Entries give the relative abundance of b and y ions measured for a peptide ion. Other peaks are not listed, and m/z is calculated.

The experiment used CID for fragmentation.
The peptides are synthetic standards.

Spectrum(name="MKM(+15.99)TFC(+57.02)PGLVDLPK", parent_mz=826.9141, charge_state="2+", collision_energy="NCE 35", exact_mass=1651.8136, mz_array=[998.534, 838.503, 1409.663, 1246.650, 1296.578, 815.325, 1393.685, 655.294, 1145.602, 357.250, 571.345, 761.394, 485.203, 1181.552, 472.277, 741.451, 1082.483, 697.346, 591.279, 244.166, 260.143, 684.429, 407.178, 508.226, 753.861, 573.305, 648.793, 969.399, 912.378, 705.335, 371.229, 456.692, 1506.715, 1521.780], intensity_array=[999, 954, 504, 485, 443, 409, 407, 355, 337, 316, 238, 223, 199, 183, 180, 176, 157, 151, 144, 120, 100, 87, 85, 84, 57, 44, 38, 38, 34, 32, 17, 13, 12, 2], ion=["y9", "y8", "b12", "y11", "b11", "b6", "y12", "b5", "y10", "y3", "y5", "y13++", "b8++", "b10", "y4", "y7", "b9", "y12++", "b10++", "y2", "b2", "y6", "b3", "b4", "b13++", "y10++", "b11++", "b8", "b7", "b12++", "y7++", "b7++", "b13", "y13"])

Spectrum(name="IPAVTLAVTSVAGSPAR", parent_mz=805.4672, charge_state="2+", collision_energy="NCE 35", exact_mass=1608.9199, mz_array=[487.262, 845.448, 558.299, 1015.553, 944.516, 744.400, 657.368, 1229.685, 1123.672, 765.487, 430.241, 343.209, 666.419, 1128.637, 595.381, 482.297, 1180.694, 1052.635, 866.535, 748.925, 381.250, 1399.790, 1328.753, 953.567, 1267.726, 282.181, 1435.816, 700.399, 1364.778, 615.346, 508.280, 423.227, 246.156, 1496.843], intensity_array=[999, 979, 911, 765, 745, 642, 444, 429, 427, 410, 375, 363, 294, 283, 218, 191, 151, 132, 110, 99, 93, 69, 63, 52, 50, 37, 26, 15, 12, 10, 9, 4, 3, 3], ion=["y5", "y9", "y6", "y11", "y10", "y8", "y7", "y13", "b12", "b8", "y4", "y3", "b7", "y12", "b6", "b5", "b13", "b11", "b9", "y16++", "b4", "y15", "y14", "b10", "b14", "b3", "b16", "y15++", "b15", "y13++", "y11++", "y9++", "y2", "y16"])

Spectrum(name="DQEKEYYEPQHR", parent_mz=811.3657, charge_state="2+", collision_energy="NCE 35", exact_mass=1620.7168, mz_array=[537.289, 992.458, 1121.501, 793.336, 829.395, 753.852, 666.332, 625.302, 630.273, 1085.442, 689.823, 1447.612, 373.135, 1249.596, 956.400, 1378.639, 501.230, 1310.554, 312.178, 244.093, 561.254, 440.236, 1182.495, 543.225, 496.733], intensity_array=[999, 722, 652, 523, 517, 425, 356, 302, 272, 261, 156, 148, 109, 101, 68, 57, 53, 45, 30, 30, 26, 19, 8, 3, 3], ion=["y4", "y7", "y8", "b6", "y6", "y11++", "y5", "y9++", "b5", "b8", "y10++", "b11", "b3", "y9", "b7", "y10", "b4", "b10", "y2", "b2", "y8++", "y3", "b9", "b8++", "y7++"])

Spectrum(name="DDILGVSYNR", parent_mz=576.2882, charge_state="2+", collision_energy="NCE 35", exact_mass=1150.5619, mz_array=[695.347, 539.257, 808.431, 452.225, 344.145, 457.229, 613.319, 700.351, 638.326, 514.251, 461.261, 289.162, 863.415, 175.119, 921.515, 977.457, 231.061, 518.775, 404.719, 348.177, 1036.542], intensity_array=[999, 612, 476, 433, 429, 356, 308, 297, 162, 160, 138, 84, 60, 35, 28, 23, 21, 15, 13, 4, 1], ion=["y6", "y4", "y7", "y3", "b3", "b4", "b6", "b7", "y5", "b5", "y8++", "y2", "b8", "y1", "y8", "b9", "b2", "y9++", "y7++", "y6++", "y9"])

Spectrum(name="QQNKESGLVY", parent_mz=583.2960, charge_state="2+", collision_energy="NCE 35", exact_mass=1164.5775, mz_array=[492.759, 443.225, 885.442, 281.150, 182.081, 909.468, 984.511, 538.287, 451.255, 257.124, 628.305, 795.425, 715.337, 371.167, 772.358, 499.262, 667.330, 519.267, 358.172, 394.234, 386.683, 455.237, 314.656, 1037.526], intensity_array=[999, 292, 206, 195, 85, 49, 40, 25, 19, 17, 15, 15, 14, 13, 13, 13, 13, 7, 6, 5, 3, 3, 1, 1], ion=["b9++", "b8++", "b8", "y2", "y1", "y8", "b9", "y5", "y4", "b2", "b5", "y7", "b6", "b3", "b7", "b4", "y6", "y9++", "b6++", "y3", "b7++", "y8++", "b5++", "y9"])

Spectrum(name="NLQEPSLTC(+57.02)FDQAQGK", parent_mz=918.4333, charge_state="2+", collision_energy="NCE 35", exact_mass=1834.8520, mz_array=[1351.631, 1054.462, 804.870, 485.235, 1480.674, 953.415, 676.319, 356.193, 782.404, 646.315, 793.384, 861.412, 883.452, 1632.732, 1305.578, 1167.546, 531.289, 740.840, 1254.578, 1504.674, 403.230, 1433.637, 1190.551, 1689.754, 332.193, 1043.483, 1608.732, 669.320, 582.288, 584.277, 477.211], intensity_array=[999, 245, 242, 203, 201, 145, 132, 76, 59, 57, 56, 49, 49, 46, 46, 46, 41, 37, 35, 29, 28, 26, 26, 22, 18, 17, 13, 11, 4, 2, 2], ion=["y12", "y9", "y14++", "b4", "y13", "y8", "y12++", "b3", "b7", "y6", "y7", "y15++", "b8", "b14", "b11", "y10", "y5", "y13++", "y11", "b13", "y4", "b12", "b10", "b15", "y3", "b9", "y14", "b6", "b5", "y10++", "y8++"])

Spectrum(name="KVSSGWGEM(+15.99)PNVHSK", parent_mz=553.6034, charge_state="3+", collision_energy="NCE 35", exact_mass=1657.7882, mz_array=[681.368, 765.854, 716.320, 414.705, 489.721, 831.400, 341.188, 645.336, 756.849, 713.333, 672.804, 828.403, 507.737, 600.777, 978.435, 470.272, 371.204, 629.288, 459.256, 416.203, 702.357, 234.145, 584.315, 402.235, 228.171, 595.269, 644.803, 315.203, 1014.467, 538.247, 479.227, 957.446, 351.682, 292.661, 1288.599, 323.171, 230.132, 186.106, 201.621, 1189.531, 1200.547, 1257.568], intensity_array=[999, 731, 680, 315, 287, 282, 263, 247, 236, 225, 118, 116, 96, 96, 96, 95, 90, 79, 78, 77, 76, 71, 54, 46, 40, 40, 36, 36, 31, 21, 20, 18, 13, 7, 7, 7, 6, 6, 4, 3, 2, 1], ion=["y6", "y14++", "y13++", "y7++", "b9++", "b8", "y6++", "b6", "b14++", "b13++", "y12++", "y7", "y9++", "y10++", "b9", "y4", "y3", "y11++", "b5", "b8++", "b7", "y2", "y5", "b4", "b2", "b11++", "b12++", "b3", "y9", "b10++", "y8++", "y8", "b7++", "y5++", "b12", "b6++", "b5++", "y3++", "b4++", "b11", "y10", "y11"])

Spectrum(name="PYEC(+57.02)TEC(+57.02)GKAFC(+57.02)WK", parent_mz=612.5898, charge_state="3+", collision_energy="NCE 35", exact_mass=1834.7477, mz_array=[788.323, 869.855, 723.802, 528.741, 711.328, 261.123, 643.786, 780.287, 598.739, 390.166, 640.291, 896.445, 493.223, 1056.475, 593.263, 550.197, 333.192, 839.423, 752.289, 997.339, 448.726, 420.215, 940.318, 845.328, 651.244, 672.273, 1286.566, 1185.518, 563.221, 1125.434, 356.168, 1343.539, 247.115, 1196.471, 1446.596, 1575.639, 1503.570], intensity_array=[999, 638, 336, 167, 122, 86, 84, 84, 83, 52, 49, 39, 37, 37, 30, 30, 27, 15, 15, 13, 13, 12, 11, 11, 10, 9, 9, 9, 9, 5, 4, 2, 1, 1, 1, 1, 1], ion=["y12++", "y13++", "y11++", "y8++", "y5", "b2", "y10++", "b6", "b10++", "b3", "y4", "y7", "y3", "y8", "y9++", "b4", "y2", "y6", "b12++", "b8", "y7++", "y6++", "b7", "b13++", "b5", "b11++", "y10", "y9", "b9++", "b9", "y5++", "b11", "y3++", "b10", "y11", "y12", "b12"])